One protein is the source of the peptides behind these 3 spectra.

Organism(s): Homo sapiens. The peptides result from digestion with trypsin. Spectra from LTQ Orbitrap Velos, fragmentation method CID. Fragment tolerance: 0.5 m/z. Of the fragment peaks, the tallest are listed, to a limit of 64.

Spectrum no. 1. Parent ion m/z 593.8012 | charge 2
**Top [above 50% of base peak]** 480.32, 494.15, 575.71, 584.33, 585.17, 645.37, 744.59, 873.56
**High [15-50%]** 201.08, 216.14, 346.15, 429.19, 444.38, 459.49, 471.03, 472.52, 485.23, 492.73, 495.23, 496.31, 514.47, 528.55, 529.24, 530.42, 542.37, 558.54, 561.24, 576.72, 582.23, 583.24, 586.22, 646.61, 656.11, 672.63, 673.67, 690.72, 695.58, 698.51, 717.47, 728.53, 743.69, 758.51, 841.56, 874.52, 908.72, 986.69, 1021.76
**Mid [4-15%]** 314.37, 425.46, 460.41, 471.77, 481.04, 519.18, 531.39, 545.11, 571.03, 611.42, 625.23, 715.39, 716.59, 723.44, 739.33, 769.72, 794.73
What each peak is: 346.15 (y3+); 459.49 (y4+); 530.42 (y5+); 645.37 (y6+); 758.51 (y7+); 873.56 (y8+); 986.69 (y9+); 494.15 (y9++); 558.54 (y10++); 201.08 (b2+); 314.37 (b3+); 429.19 (b4+); 542.37 (b5+); 728.53 (b7+); 841.56 (b8+); 585.17 (prec-H2O++); 531.39 (y5+ M+1); 874.52 (y8+ M+1)
First choice: AELDIDALNGR 0.99

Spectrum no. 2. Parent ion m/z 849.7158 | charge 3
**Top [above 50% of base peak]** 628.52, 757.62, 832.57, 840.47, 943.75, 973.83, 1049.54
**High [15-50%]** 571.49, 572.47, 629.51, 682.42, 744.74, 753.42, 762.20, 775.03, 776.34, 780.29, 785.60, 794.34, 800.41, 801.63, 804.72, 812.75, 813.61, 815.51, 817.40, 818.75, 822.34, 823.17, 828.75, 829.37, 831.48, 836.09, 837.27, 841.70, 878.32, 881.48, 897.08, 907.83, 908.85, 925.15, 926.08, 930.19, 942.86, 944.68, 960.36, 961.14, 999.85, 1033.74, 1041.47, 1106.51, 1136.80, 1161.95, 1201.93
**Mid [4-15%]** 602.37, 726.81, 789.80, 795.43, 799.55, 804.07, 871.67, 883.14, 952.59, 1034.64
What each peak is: 571.49 (y5+); 628.52 (y6+); 757.62 (y7+); 828.75 (y8+); 943.75 (y9+); 930.19 (y17++); 973.83 (y18++); 602.37 (b6+); 817.40 (b8+); 1033.74 (b10+); 753.42 (b14++); 1136.80 (b22++); 799.55 (b8-H2O+); 744.74 (b14-H2O++); 629.51 (y6+ M+1); 944.68 (y9+ M+1); 1034.64 (b10+ M+1)
First choice: DSPSNTSQSEQQESVDAEGPVVEK 0.99

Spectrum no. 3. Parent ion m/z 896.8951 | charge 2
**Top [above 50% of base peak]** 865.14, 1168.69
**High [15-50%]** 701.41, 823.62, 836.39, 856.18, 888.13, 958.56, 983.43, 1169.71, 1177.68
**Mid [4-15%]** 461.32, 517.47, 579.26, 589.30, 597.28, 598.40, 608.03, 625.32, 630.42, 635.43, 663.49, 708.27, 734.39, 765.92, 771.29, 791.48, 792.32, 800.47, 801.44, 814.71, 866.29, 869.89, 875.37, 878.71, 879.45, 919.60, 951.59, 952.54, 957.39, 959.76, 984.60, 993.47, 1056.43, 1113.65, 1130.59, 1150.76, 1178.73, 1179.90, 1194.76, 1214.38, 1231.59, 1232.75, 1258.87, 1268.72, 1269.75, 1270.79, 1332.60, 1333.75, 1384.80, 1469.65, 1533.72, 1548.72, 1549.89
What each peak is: 579.26 (y5+); 708.27 (y6+); 836.39 (y7+); 983.43 (y8+); 1130.59 (y9+); 1231.59 (y10+); 1332.60 (y11+); 1548.72 (y13+); 823.62 (y14++); 461.32 (b4+); 957.39 (b8+); 1214.38 (b10+); 1533.72 (b13+); 765.92 (y13-H2O++); 792.32 (b7-H2O+); 635.43 (a6+); 888.13 (prec-H2O++); 984.60 (y8+ M+1); 1232.75 (y10+ M+1); 1333.75 (y11+ M+1); 1549.89 (y13+ M+1)
First choice: FPSETTFM(ox)QEFGDLK 0.90

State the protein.
Chromodomain-helicase-DNA-binding protein 7 (CHD7, Q9P2D1).